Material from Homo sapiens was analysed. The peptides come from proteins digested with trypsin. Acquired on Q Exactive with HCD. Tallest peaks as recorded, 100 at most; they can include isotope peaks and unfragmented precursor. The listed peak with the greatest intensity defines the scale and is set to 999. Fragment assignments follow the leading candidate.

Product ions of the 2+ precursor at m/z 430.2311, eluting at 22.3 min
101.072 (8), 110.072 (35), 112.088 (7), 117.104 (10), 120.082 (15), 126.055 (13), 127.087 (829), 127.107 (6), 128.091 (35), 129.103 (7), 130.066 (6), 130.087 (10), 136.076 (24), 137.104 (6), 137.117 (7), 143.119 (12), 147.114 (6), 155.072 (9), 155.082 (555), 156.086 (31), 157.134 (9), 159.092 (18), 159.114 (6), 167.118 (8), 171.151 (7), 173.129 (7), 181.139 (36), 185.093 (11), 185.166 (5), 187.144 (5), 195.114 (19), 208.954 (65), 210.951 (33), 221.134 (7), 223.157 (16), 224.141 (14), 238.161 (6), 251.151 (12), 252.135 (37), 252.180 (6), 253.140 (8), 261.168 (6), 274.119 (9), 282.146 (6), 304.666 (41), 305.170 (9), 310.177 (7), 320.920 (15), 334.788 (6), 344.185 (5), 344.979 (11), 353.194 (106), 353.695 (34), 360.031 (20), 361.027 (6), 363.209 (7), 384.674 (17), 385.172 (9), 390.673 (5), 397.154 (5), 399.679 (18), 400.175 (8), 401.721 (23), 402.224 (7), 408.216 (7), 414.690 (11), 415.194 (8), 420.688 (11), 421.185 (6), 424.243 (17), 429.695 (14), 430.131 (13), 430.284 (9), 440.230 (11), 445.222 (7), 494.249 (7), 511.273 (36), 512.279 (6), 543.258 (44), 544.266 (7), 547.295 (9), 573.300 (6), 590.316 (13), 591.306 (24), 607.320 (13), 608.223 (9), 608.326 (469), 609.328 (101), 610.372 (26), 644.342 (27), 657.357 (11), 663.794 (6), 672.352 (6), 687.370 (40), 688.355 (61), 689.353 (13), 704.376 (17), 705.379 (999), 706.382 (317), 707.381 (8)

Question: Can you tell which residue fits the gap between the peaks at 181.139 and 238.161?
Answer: For a gap of 57.022, the match is glycine (G), with residue mass 57.021.

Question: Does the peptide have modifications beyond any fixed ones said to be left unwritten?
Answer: Yes, this peptide has a heavy SILAC label on R8.

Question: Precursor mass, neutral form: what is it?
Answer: 858.448 Da, found by subtracting 1.00728 from the m/z and multiplying the difference by 2.

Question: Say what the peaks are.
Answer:
- 127.09: a2+
- 128.09: a2+ 13C
- 155.08: b2+
- 156.09: b2+ 13C
- 159.09: imm W
- 167.12: internal PP-CO
- 181.14: y1+
- 185.09: internal PS
- 195.11: internal PP
- 221.13: y2-NH3+
- 224.14: a3+
- 238.16: y2+
- 252.14: b3+
- 253.14: b3+ 13C
- 274.12: internal SW
- 282.15: internal PPS
- 304.67: y5++
- 305.17: y5++ 13C
- 344.19: y6-H2O++
- 353.19: y6++
- 353.70: y6++ 13C
- 401.72: y7++
- 402.22: y7++ 13C
- 424.24: y3+
- 494.25: y4-NH3+
- 511.27: y4+
- 512.28: y4+ 13C
- 590.32: y5-H2O+
- 591.31: y5-NH3+
- 608.33: y5+
- 609.33: y5+ 13C
- 687.37: y6-H2O+
- 688.36: y6-NH3+
- 689.35: y6-NH3+ 13C
- 705.38: y6+
- 706.38: y6+ 13C
- 707.38: y6+ 13C2

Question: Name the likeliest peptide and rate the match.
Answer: GPPPSWGR(+6.02) (confident)

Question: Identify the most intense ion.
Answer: The ion observed at m/z 705.379 is y6+. It represents the last 6 residues (PPSWGR), charge 1+.

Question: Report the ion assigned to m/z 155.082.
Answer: What appears at m/z 155.082 is b2+, namely the first 2 residues (GP), charge 1+.

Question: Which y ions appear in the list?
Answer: y1, y2, y3, y4, y5, y6 and y7.